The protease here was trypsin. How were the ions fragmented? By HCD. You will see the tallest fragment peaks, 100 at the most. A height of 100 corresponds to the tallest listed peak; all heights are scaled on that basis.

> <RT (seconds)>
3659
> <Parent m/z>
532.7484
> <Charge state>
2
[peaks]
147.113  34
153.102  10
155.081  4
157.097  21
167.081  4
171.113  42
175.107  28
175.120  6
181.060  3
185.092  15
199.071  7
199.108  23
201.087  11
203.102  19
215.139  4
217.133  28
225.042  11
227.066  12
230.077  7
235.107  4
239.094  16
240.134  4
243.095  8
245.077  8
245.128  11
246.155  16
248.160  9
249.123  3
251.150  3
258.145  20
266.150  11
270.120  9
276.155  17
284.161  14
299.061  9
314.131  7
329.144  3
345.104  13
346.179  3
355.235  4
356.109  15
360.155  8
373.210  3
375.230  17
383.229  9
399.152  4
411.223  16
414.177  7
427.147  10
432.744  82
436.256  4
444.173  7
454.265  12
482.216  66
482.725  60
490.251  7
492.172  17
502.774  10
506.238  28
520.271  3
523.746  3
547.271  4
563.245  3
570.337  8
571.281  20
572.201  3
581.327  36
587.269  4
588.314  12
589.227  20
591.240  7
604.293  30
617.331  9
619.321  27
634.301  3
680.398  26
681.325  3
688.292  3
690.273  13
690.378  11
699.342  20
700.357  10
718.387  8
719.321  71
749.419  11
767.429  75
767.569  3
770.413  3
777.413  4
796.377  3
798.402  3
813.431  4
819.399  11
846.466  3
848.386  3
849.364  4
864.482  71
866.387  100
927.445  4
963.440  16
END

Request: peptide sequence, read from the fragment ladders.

Neutral mass 1063.482 Da (precursor m/z 532.7484, 2+).

Beginning at water plus a proton (19.018), read the y ions from the C-terminus:
y1 147.113: +128.095 = K
y2 276.155: +129.042 = E
y4 490.251: +214.096 = perhaps D + V (order unknown)
y5 604.293: +114.042 = N
y6 719.321: +115.028 = D
y7 866.387: +147.066 = F
y8 963.440: +97.053 = P
From the last y ion up to MH+: 101.05 = T

For the b series, read from the N-terminus and start from a proton (1.007):
b2 199.108: +198.101 = perhaps P + T (order unknown)
b3 346.179: +147.071 = F
b(n) 690.273: +344.094 = an unread stretch
Last b ion to whole peptide (MH+, less water): 356.21 = an unread stretch

Between the cleavages of b 690.273 and y 490.251, by the precursor mass: 115.03 = D
Between the cleavages of b 690.273 and y 276.155, by the precursor mass: 99.07 = V

Matched to TPFDNDVEK, 1063.482 Da calc.

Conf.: 99%
What each peak is:
147.113,y1
171.113,a2
199.108,b2
258.145,y2-18
276.155,y2
329.144,int(NDV)
345.104,int(DND)
346.179,b3
360.155,int(PFD)
444.173,int(DNDV)
490.251,y4
492.172,int(FDND)
523.746,p-18^2+
587.269,y5-17
589.227,int(PFDND)
604.293,y5
688.292,int(PFDNDV)
690.273,b6
719.321,y6
848.386,y7-18
849.364,y7-17
866.387,y7
963.440,y8